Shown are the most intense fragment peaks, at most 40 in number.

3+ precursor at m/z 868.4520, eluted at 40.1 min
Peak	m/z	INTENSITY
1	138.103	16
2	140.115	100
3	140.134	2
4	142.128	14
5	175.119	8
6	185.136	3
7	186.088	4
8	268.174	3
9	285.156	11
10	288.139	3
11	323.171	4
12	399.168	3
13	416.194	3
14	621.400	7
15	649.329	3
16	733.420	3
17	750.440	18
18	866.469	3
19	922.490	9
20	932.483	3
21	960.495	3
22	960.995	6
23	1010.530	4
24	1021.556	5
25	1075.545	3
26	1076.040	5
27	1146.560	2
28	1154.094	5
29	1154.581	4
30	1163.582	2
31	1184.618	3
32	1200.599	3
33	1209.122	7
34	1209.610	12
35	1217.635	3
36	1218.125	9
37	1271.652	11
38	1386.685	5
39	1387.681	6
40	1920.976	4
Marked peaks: 142.13: a(1); 175.12: y(1); 285.16: int QGV; 288.14: int GVM; 416.19: int QGVM; 621.40: y(5); 733.42: y(6)-NH3; 750.44: y(6); 866.47: y(15) 2+; 922.49: y(8); 960.50: y(17) 2+; 961.00: y(17) 2+ M+1; 1021.56: y(9); 1075.55: y(19) 2+; 1076.04: y(19) 2+ M+1; 1184.62: y(10); 1209.12: y(22)-NH3 2+; 1217.64: y(22) 2+; 1271.65: y(11); 1386.69: y(12); 1387.68: y(12) M+1
Best match: (me2+4)-HQGVMVGMGQK(me2+4)DSYVGDEAQSK(me2+4)R
Reliability: fairly confident
Also possible: none found
Mods: a deuterated dimethyl label on the N-terminus, a deuterated dimethyl label on K11 and a deuterated dimethyl label on K22
Molecular formula: C109H167[2H]12N33O36S2
Mass error: -1.7 ppm
Bond coverage: 12 of 22
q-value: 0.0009
Residues whose order the peaks leave open: Q2-V4, M5-V6, G7-M8, G9-K11, G16-D17, A19-K22

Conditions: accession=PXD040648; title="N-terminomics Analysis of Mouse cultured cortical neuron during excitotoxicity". Source species: Mus musculus. The sample: strain: C57BL/6; material: primary cortical neurons (embryonic, 7 days in vitro); medium: neurobasal medium with B27; extract: N-terminal peptide enrichment (TAILS); fraction: fraction 2. The sample was digested using trypsin. Instrument = LTQ Orbitrap; fragmentation = HCD.